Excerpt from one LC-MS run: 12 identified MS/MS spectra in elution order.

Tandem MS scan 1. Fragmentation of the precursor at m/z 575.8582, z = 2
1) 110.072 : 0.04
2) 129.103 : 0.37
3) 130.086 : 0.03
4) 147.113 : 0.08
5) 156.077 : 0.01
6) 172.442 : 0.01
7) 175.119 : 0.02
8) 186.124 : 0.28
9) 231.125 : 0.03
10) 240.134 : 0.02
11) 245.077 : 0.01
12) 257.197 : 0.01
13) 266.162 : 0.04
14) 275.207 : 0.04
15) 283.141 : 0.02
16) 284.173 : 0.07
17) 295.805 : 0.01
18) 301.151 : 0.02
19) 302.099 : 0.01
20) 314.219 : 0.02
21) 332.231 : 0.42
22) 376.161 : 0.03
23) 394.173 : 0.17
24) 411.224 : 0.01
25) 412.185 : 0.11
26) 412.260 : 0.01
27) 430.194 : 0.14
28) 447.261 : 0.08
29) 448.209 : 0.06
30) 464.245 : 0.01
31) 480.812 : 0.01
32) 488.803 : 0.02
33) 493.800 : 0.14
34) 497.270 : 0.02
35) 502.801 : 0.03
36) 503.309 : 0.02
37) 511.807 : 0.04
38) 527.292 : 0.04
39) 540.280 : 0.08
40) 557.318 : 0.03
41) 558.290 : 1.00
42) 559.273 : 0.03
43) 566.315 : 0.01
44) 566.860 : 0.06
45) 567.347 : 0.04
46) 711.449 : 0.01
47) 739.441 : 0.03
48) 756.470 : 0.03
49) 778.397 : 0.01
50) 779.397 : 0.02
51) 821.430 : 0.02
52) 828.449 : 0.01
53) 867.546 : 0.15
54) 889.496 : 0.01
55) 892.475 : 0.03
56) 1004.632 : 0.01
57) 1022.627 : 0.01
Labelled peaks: y1 at 147.11 | y2 at 284.17 | b4 at 412.26 | b5 at 527.29 | b7 at 739.44 | b8 at 867.55 | b9^2 at 502.80 | y1-18 at 129.10 | y1-17 at 130.09 | y2-18 at 266.16 | y9-18^2 at 488.80 | b9-18^2 at 493.80 | a7 at 711.45 | p-18^2 at 566.86 | p-17^2 at 567.35 | H immonium at 110.07
Ranked matches:
* RVGVDVIKHK [99%]
Calculated monoisotopic mass: 1149.6982 Da
Precursor mass error: +3.1 ppm
Explained intensity: 28%
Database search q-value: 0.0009

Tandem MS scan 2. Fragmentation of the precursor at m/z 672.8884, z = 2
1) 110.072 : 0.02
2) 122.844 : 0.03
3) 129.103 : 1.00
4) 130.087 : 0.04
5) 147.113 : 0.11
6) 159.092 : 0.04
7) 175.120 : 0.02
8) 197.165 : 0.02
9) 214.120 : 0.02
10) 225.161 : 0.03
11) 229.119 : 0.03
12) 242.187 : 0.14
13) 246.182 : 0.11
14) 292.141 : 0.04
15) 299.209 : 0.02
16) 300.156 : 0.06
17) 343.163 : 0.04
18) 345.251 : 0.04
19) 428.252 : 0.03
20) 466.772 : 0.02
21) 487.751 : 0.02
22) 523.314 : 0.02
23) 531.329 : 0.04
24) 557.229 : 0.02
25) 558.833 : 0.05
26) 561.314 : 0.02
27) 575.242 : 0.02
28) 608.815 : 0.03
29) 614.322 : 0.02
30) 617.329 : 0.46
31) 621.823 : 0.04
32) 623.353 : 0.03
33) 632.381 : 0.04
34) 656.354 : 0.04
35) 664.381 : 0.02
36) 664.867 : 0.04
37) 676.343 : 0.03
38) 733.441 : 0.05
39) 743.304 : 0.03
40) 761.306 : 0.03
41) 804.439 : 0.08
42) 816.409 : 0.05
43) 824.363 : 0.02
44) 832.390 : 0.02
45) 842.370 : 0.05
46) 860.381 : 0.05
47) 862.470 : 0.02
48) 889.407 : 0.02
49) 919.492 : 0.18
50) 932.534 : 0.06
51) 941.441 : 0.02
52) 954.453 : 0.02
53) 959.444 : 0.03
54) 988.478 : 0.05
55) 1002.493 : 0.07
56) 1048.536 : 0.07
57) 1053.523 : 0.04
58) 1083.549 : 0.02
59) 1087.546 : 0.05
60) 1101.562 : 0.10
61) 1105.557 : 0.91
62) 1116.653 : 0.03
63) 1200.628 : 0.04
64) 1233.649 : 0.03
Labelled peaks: y1 at 175.12 | y4 at 561.31 | y5 at 676.34 | y6 at 804.44 | y7 at 932.53 | y7^2 at 466.77 | y8^2 at 523.31 | y9 at 1116.65 | y9^2 at 558.83 | y10^2 at 623.35 | b2 at 229.12 | b3 at 300.16 | p-17^2 at 664.38 | W immonium at 159.09
Ranked matches:
* VEALKKDLWSR [90%]
Calculated monoisotopic mass: 1343.7561 Da
Precursor mass error: +4.5 ppm
Explained intensity: 10%
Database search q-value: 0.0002

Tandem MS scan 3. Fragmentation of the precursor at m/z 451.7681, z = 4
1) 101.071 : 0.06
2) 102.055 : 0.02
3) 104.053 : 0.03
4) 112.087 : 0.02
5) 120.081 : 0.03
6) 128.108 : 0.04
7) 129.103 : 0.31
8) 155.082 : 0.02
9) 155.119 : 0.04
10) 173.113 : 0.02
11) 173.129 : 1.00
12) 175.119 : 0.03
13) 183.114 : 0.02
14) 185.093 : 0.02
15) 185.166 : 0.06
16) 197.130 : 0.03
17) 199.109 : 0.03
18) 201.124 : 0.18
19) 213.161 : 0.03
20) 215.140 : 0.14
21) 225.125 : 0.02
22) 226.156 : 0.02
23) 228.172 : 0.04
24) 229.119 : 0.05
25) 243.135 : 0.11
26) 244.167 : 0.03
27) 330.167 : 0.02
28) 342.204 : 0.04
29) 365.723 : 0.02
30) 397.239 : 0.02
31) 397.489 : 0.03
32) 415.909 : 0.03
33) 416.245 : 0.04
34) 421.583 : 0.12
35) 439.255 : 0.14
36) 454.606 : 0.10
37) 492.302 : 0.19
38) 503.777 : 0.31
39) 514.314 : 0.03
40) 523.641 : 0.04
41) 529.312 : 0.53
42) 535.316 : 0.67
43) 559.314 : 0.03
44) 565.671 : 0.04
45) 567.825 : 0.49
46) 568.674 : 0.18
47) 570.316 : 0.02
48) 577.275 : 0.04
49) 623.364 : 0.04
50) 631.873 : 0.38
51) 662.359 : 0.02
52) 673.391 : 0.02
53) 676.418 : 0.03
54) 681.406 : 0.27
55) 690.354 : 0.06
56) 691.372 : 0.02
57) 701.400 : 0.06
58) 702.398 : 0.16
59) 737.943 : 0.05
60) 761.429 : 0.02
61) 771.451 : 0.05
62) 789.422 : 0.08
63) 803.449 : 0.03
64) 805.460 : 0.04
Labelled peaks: y1 at 175.12 | y7^2 at 365.72 | y8^2 at 439.26 | y9^2 at 503.78 | y10^2 at 567.83 | y11^2 at 631.87 | y11^3 at 421.58 | y12^2 at 681.41 | y12^3 at 454.61 | y13^2 at 737.94 | y13^3 at 492.30 | y14^3 at 535.32 | b2 at 201.12 | b3 at 330.17 | b12^2 at 673.39 | y10-17^2 at 559.31 | y11-17^2 at 623.36 | b2-18 at 183.11 | a2 at 173.13 | internal LV-28 at 185.17 | internal LV at 213.16 | internal EL-28 at 215.14 | internal EL-18 at 225.13 | internal VK at 228.17 | internal VE at 229.12 | internal EL at 243.14 | internal VEL at 342.20 | E immonium at 102.06 | R-17 immonium at 112.09 | F immonium at 120.08
Ranked matches:
* TVELVKKEFASLRAGR [99%]
Calculated monoisotopic mass: 1803.0367 Da
Precursor mass error: +3.7 ppm
Explained intensity: 67%
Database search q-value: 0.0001

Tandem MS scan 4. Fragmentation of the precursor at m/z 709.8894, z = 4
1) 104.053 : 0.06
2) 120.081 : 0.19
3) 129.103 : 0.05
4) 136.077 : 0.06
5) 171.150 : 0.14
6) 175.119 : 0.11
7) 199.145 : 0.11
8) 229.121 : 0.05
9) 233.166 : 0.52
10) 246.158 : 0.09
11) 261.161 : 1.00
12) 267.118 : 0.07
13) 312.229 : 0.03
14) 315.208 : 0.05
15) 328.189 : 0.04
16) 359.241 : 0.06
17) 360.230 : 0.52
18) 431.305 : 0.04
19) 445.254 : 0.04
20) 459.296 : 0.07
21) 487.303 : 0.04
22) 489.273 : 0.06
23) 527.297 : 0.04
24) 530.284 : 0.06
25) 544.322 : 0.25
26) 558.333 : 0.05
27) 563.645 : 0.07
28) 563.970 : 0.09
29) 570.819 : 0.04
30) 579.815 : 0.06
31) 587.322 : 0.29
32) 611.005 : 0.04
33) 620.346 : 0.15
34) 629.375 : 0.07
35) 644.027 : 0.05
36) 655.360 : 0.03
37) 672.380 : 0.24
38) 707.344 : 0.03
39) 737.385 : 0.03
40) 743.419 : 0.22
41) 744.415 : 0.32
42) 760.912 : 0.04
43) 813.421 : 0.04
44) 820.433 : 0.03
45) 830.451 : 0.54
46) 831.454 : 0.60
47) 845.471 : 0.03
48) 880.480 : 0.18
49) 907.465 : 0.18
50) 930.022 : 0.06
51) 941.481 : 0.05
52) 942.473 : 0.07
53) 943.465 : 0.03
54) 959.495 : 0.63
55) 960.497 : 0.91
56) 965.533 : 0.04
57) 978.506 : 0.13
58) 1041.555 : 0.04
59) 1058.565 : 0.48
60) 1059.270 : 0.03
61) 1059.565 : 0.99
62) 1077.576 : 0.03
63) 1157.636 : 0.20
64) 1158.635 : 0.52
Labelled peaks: y1 at 175.12 | y2 at 246.16 | y4 at 445.25 | y5 at 558.33 | y6 at 629.38 | y8 at 907.47 | y9 at 978.51 | y10 at 1077.58 | b5 at 527.30 | b14^2 at 760.91 | b16^3 at 563.65 | b17^2 at 880.48 | b17^3 at 587.32 | b18^2 at 930.02 | b18^3 at 620.35 | b19^2 at 965.53 | b19^3 at 644.03 | y9-18 at 960.50 | y10-18 at 1059.57 | y10-18^2 at 530.28 | b2-17^2 at 120.08 | internal DVI at 328.19 | Y immonium at 136.08
Ranked matches:
* RVGVDVIKHKEGSDPAAVAYDALQAAR [90%]
Calculated monoisotopic mass: 2835.4991 Da
Precursor mass error: +10.3 ppm
Explained intensity: 34%
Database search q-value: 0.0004

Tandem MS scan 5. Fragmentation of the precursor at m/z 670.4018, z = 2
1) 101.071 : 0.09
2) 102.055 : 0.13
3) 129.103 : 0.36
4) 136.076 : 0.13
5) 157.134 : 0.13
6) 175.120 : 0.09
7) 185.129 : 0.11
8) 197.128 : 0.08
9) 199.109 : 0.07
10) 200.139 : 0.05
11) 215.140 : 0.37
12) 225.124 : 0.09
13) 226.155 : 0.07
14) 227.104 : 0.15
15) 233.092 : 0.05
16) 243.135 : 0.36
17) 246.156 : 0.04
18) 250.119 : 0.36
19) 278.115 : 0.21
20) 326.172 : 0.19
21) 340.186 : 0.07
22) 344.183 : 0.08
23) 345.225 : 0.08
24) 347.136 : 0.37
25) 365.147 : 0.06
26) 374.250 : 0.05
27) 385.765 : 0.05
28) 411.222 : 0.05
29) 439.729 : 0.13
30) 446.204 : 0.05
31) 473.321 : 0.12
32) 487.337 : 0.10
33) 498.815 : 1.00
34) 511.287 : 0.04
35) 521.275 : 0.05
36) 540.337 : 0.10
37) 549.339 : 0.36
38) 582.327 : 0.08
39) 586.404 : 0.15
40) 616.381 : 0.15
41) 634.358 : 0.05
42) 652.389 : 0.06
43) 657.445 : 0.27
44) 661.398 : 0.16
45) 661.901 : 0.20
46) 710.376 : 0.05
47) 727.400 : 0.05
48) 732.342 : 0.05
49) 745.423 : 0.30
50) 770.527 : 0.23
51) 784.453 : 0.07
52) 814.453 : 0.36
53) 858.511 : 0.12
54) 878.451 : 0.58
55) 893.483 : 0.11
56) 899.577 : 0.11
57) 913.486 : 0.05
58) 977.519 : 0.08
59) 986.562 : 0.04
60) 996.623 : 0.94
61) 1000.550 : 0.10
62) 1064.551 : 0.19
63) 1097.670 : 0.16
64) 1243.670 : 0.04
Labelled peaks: y1 at 175.12 | y3 at 345.23 | y4 at 473.32 | y5 at 586.40 | y6 at 657.45 | y7 at 770.53 | y7^2 at 385.77 | y8 at 899.58 | y9 at 996.62 | y9^2 at 498.82 | y10 at 1097.67 | y10^2 at 549.34 | b2 at 243.14 | b3 at 344.18 | y10-18^2 at 540.34 | b2-18 at 225.12 | b3-18 at 326.17 | a1 at 102.06 | a2 at 215.14 | p-18^2 at 661.40 | internal LA-28 at 157.13 | internal LA at 185.13 | internal TP at 199.11 | internal PE at 227.10 | internal PEL at 340.19 | internal PELA at 411.22 | p-18^2 isotope at 661.90
Ranked matches:
* ELTPELALKLGR [99%]
Calculated monoisotopic mass: 1338.7871 Da
Precursor mass error: +1.5 ppm
Explained intensity: 55%
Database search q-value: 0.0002

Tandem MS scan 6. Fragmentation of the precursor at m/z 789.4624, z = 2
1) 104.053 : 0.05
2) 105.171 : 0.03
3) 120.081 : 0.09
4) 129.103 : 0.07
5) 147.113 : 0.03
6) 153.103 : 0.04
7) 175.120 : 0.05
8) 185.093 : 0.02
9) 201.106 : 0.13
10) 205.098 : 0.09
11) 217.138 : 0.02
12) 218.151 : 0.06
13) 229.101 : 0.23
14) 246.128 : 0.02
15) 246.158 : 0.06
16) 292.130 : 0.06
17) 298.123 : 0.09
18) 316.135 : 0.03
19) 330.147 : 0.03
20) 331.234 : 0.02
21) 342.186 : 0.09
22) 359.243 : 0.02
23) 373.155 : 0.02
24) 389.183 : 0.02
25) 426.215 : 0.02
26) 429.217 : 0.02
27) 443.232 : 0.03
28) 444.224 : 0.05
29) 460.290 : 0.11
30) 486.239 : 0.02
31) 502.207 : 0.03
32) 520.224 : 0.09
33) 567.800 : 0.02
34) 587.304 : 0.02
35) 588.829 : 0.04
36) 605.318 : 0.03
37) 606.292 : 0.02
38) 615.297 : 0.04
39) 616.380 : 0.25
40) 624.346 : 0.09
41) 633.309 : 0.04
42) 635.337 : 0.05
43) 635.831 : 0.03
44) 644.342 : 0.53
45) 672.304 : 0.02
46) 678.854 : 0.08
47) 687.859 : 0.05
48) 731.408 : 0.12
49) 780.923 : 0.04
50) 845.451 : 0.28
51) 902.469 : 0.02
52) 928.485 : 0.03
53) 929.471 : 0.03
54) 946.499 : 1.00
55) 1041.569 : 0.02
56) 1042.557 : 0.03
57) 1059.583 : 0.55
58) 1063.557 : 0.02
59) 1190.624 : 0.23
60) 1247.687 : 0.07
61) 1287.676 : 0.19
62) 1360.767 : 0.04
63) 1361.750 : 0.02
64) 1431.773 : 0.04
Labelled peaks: y1 at 147.11 | y2 at 218.15 | y3 at 331.23 | b8 at 1063.56 | b9^2 at 588.83 | b10 at 1247.69 | b10^2 at 624.35 | b11 at 1360.77 | y1-18 at 129.10 | M immonium at 104.05
Ranked matches:
* MKIREIYELAIAK [90%]
Calculated monoisotopic mass: 1576.9011 Da
Precursor mass error: +5.8 ppm
Explained intensity: 9%
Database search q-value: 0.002
Apparently also in the isolation window: FGSPMITNDGVTIAR, charge 2, m/z 789.91; its peaks: y1 at 175.12 | b2 at 205.10 | y2 at 246.16 | b3 at 292.13 | y3 at 359.24 | b4 at 389.18 | y4 at 460.29 | b5 at 520.22 | y6 at 616.38 | b6 at 633.31 | y7 at 731.41 | y8 at 845.45 | y9 at 946.50 | y10 at 1059.58 | y11 at 1190.62 | y12 at 1287.68

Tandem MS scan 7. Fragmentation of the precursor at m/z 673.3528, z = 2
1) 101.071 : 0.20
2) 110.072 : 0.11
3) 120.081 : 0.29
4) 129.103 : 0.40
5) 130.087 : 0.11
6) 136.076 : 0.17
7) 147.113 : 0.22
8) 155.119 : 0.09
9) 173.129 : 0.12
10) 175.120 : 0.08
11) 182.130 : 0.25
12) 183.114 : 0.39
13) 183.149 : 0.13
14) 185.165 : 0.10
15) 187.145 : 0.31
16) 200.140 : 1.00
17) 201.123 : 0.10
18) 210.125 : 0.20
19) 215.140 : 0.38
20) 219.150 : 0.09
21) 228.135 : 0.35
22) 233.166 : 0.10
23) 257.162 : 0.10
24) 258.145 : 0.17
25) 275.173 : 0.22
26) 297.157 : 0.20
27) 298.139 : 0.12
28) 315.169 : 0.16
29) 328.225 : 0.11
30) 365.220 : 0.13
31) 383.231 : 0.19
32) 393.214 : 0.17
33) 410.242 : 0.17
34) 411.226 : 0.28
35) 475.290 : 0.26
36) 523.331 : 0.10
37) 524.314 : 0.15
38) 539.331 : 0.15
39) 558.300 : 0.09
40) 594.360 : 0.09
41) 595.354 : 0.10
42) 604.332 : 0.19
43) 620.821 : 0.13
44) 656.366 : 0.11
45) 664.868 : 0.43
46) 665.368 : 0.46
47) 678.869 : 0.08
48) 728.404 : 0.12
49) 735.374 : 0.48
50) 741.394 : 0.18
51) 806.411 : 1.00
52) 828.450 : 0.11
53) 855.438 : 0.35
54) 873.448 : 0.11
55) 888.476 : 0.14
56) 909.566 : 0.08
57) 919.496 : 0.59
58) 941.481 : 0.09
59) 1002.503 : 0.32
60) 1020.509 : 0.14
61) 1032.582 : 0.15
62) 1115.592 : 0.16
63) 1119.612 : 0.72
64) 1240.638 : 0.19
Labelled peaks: y1 at 147.11 | y2 at 275.17 | y4 at 475.29 | y5 at 604.33 | b3 at 298.14 | b4 at 411.23 | b5 at 524.31 | b6 at 595.35 | y1-18 at 129.10 | y1-17 at 130.09 | y2-18 at 257.16 | y2-17 at 258.15 | b4-18 at 393.21 | a2 at 183.11 | a4 at 383.23 | Q immonium at 101.07
Ranked matches:
* [Gln->pyro-Glu]-QVSLLAM[Oxidation]ESIQK [90%]
Calculated monoisotopic mass: 1344.6959 Da
Precursor mass error: -3.6 ppm
Explained intensity: 23%
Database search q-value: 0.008

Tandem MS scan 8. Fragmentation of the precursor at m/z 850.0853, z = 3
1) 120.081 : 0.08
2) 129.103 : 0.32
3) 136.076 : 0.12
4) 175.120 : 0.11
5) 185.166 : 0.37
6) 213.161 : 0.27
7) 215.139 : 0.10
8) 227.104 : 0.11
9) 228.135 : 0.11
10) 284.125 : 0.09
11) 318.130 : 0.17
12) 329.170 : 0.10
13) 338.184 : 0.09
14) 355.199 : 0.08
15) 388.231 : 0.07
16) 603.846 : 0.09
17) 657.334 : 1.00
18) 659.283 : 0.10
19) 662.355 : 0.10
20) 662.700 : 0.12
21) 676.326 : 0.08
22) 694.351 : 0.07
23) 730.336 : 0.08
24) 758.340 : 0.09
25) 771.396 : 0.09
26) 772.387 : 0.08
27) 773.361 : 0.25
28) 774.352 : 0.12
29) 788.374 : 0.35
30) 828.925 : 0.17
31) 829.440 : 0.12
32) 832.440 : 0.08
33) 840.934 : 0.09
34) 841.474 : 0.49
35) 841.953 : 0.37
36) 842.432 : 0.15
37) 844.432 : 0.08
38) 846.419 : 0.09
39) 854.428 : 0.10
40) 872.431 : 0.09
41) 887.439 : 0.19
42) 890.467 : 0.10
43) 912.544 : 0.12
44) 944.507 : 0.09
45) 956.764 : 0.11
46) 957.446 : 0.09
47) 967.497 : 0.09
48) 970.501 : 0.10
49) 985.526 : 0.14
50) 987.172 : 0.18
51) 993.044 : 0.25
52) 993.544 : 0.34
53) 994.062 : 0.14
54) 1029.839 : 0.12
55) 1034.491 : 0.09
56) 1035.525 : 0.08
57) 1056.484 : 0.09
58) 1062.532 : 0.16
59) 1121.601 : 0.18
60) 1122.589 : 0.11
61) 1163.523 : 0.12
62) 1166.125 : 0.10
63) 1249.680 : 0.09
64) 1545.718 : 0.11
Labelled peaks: y1 at 175.12 | y3 at 388.23 | y6 at 657.33 | y6^2 at 329.17 | y7 at 788.37 | y8 at 887.44 | y9 at 1034.49 | y10 at 1163.52 | y14 at 1545.72 | y14^2 at 773.36 | b3 at 318.13 | b7 at 676.33 | b8-18 at 771.40 | b9-18 at 872.43 | b10-18 at 985.53 | internal PEG at 284.13
Ranked matches:
* TTDVTGTITLPEGVEM[Oxidation]VMPGDNVR [90%]
Calculated monoisotopic mass: 2547.2197 Da
Precursor mass error: +5.7 ppm
Explained intensity: 31%
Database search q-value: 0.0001

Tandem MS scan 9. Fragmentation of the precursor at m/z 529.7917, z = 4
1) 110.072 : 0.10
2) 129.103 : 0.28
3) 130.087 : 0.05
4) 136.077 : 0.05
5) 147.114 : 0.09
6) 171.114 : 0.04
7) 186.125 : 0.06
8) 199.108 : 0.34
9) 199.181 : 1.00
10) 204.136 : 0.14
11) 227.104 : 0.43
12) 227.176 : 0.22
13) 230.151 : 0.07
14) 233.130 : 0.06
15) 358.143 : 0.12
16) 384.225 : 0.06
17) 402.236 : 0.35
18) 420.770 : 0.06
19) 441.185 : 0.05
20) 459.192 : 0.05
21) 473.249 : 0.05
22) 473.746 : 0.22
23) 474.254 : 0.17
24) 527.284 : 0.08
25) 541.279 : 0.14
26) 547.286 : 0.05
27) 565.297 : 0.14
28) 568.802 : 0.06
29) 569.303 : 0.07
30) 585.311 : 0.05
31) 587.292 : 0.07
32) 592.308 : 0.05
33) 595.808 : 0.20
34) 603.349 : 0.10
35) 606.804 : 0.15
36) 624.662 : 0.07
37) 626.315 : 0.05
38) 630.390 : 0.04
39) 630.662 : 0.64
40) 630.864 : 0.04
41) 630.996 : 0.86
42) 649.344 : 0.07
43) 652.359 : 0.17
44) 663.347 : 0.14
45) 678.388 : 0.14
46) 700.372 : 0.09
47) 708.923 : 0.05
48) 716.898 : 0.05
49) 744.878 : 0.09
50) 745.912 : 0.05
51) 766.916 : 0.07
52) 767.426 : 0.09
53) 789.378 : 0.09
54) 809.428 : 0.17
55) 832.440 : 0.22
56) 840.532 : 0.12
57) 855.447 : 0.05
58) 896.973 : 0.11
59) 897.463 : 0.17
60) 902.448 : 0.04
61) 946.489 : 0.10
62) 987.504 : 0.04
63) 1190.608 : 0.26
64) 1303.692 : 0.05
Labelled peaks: y1 at 147.11 | y2 at 204.14 | y4 at 402.24 | y5 at 565.30 | y6 at 678.39 | y7 at 809.43 | y8 at 946.49 | y8^2 at 473.75 | y9^2 at 547.29 | y10 at 1190.61 | y10^2 at 595.81 | y11 at 1303.69 | y11^2 at 652.36 | y13^2 at 766.92 | y14^2 at 832.44 | y15^2 at 896.97 | y16^3 at 630.66 | y16^4 at 473.25 | b2 at 227.18 | y1-18 at 129.10 | y1-17 at 130.09 | y2-18 at 186.13 | y4-18 at 384.23 | y10-17^2 at 587.29 | b13-18^2 at 767.43 | a2 at 199.18 | internal PT-28 at 171.11 | internal PT at 199.11 | internal PE at 227.10 | internal TK at 230.15 | internal PEM at 358.14 | internal PEMT at 459.19 | internal PFHML at 626.32 | internal PEMTKL at 700.37 | internal PFHMLY at 789.38 | H immonium at 110.07 | Y immonium at 136.08 | y16^3 isotope at 631.00
Ranked matches:
* LLPEMTKLPFHMLYPTGK [99%]
Calculated monoisotopic mass: 2115.1261 Da
Precursor mass error: +5.5 ppm
Explained intensity: 78%
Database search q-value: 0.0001

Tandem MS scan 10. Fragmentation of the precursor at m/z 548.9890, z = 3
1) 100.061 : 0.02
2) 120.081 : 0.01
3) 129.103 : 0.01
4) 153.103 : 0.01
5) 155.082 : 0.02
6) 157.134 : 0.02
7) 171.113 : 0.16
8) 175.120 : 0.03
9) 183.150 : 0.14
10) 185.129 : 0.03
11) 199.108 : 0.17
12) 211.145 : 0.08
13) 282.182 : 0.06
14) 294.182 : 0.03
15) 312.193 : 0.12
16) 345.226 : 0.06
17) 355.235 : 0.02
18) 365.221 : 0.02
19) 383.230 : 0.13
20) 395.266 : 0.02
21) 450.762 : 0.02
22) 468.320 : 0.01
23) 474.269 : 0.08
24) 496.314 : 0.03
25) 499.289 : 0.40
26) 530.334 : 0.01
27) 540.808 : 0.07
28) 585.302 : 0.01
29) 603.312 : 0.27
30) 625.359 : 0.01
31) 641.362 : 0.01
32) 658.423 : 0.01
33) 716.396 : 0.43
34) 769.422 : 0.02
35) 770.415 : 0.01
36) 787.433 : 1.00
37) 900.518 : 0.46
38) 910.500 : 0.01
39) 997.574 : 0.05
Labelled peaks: y1 at 175.12 | y4 at 530.33 | y5 at 658.42 | b5 at 641.36 | b6 at 769.42 | F immonium at 120.08
Ranked matches:
* RIELEQAFKELLR [90%]
Calculated monoisotopic mass: 1643.9359 Da
Precursor mass error: +5.6 ppm
Explained intensity: 3%
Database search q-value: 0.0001

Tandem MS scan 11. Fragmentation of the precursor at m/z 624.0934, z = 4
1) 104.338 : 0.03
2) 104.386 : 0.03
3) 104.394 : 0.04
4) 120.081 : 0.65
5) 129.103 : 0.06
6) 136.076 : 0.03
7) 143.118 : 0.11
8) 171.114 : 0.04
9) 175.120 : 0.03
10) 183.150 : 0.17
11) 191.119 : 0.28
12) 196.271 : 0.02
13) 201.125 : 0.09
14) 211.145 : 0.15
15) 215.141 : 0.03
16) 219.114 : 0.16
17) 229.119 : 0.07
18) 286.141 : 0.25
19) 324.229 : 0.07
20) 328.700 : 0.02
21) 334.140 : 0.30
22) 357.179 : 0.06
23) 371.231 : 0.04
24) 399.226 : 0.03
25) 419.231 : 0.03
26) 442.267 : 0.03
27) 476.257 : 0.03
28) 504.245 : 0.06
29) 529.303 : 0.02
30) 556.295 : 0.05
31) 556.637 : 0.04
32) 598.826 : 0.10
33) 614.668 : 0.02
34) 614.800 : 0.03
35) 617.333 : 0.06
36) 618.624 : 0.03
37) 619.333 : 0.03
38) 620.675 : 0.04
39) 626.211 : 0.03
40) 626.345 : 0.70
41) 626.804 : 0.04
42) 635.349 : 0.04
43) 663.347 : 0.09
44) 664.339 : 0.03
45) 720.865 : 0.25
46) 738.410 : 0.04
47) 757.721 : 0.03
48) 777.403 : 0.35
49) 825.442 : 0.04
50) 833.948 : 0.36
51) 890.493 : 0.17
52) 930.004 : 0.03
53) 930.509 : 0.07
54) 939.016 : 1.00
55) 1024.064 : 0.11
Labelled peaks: y1 at 175.12 | y10^2 at 598.83 | y11^2 at 663.35 | y12^2 at 720.87 | y13^2 at 777.40 | y14^2 at 833.95 | y14^3 at 556.30 | y15^2 at 890.49 | y16^2 at 939.02 | y16^3 at 626.35 | y18^2 at 1024.06 | b2 at 219.11 | b3 at 334.14 | b5 at 504.25 | b6 at 617.33 | y14-17^2 at 825.44 | y16-18^2 at 930.00 | y16-17^2 at 930.51 | a2 at 191.12 | internal LG-28 at 143.12 | internal LG at 171.11 | internal IP-28 at 183.15 | internal DL-28 at 201.13 | internal IP at 211.15 | internal DL at 229.12 | internal DLG at 286.14 | internal IPL at 324.23 | internal ADLG at 357.18 | internal DLGI at 399.23 | F immonium at 120.08
Ranked matches:
* FADLGIPLLIDEMRKNGAHLNR [99%]
Calculated monoisotopic mass: 2492.3322 Da
Precursor mass error: +4.9 ppm
Explained intensity: 88%
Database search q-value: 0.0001

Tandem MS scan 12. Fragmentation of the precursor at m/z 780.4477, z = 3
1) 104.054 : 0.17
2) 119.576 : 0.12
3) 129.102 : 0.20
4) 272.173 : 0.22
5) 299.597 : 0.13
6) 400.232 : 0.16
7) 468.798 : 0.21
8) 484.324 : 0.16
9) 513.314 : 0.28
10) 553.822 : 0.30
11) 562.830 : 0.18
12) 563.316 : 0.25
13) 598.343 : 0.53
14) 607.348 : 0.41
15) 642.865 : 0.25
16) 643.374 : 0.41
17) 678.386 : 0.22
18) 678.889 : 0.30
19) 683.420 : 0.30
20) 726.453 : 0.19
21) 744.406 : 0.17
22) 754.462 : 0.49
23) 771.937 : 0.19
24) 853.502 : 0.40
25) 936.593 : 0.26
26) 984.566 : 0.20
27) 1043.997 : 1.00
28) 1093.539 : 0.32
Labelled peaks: y2 at 272.17 | y3 at 400.23 | y4 at 513.31 | y6 at 683.42 | y7 at 754.46 | y9 at 984.57 | M immonium at 104.05
Ranked matches:
* VPVVIDGFITTAAAMVAVALQPR [90%]
Calculated monoisotopic mass: 2338.3083 Da
Precursor mass error: +5.6 ppm
Explained intensity: 23%
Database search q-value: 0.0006

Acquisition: The sample was taken from Desulfofundulus sp. TPOSR. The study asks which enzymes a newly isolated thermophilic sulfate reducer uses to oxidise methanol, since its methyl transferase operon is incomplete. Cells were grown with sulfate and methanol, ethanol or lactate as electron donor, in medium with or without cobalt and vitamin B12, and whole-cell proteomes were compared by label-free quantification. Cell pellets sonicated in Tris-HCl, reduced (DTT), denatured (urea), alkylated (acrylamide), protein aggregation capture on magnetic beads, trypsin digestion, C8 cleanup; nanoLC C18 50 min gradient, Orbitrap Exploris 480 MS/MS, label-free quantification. Recorded for this sample: strain: TPOSR (DSM 110707); genome: GCF_011393055.1; material: cells; treatment: lactate (20 mM) as electron donor; time: mid-exponential phase. The digesting enzyme was trypsin. Fragmentation was carried out by HCD, with Orbitrap Exploris 480 as the instrument.